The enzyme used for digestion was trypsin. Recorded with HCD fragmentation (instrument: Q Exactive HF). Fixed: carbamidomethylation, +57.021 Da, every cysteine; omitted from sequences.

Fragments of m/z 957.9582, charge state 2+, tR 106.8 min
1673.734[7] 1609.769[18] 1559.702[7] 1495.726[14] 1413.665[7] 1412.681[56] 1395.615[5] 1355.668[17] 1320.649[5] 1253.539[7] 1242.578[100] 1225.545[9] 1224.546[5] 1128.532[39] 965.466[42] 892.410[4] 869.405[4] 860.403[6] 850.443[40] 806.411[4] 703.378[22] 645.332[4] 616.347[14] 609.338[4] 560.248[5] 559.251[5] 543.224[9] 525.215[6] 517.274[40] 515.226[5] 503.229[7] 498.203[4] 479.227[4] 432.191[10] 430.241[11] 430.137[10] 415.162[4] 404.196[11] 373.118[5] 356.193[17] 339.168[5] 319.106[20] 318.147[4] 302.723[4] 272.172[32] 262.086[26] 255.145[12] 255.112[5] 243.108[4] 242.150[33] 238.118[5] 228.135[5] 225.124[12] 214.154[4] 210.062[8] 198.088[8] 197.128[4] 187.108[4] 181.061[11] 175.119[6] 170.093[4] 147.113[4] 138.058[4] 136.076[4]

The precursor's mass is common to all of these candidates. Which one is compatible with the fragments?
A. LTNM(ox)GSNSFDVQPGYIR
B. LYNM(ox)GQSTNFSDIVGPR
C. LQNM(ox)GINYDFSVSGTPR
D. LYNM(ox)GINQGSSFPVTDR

Selected: C, LQNM(ox)GINYDFSVSGTPR. Matching the b and y ions to the spectrum gives 1 for A, 3 for B, 17 for C and 3 for D.

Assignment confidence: near certain
Fragment matches: y1 175.119 | y2 272.172 | y4 430.241 | y5 517.274 | y6 616.347 | y7 703.378 | y8 850.443 | y9 965.466 | y10 1128.532 | y11 1242.578 | y12 1355.668 | y13 1412.681 | y14 1559.702 | b2 242.150 | b3 356.193 | b4 503.229 | b5 560.248 | y2-NH3 255.145 | y11-NH3 1225.545 | y14-CH4SO 1495.726 | y15-CH4SO 1609.769 | y16-H2O 2+ 892.410 | b2-NH3 225.124 | b3-NH3 339.168 | b5-NH3 543.224 | b6-CH4SO 609.338 | a2 214.154 | SV internal 187.108 | IN internal 228.135 | QN internal 243.108 | NM(ox) internal 262.086 | M(ox)GI internal 318.147 | NM(ox)G internal 319.106 | NM(ox)GI internal 432.191 | immonium Y 136.076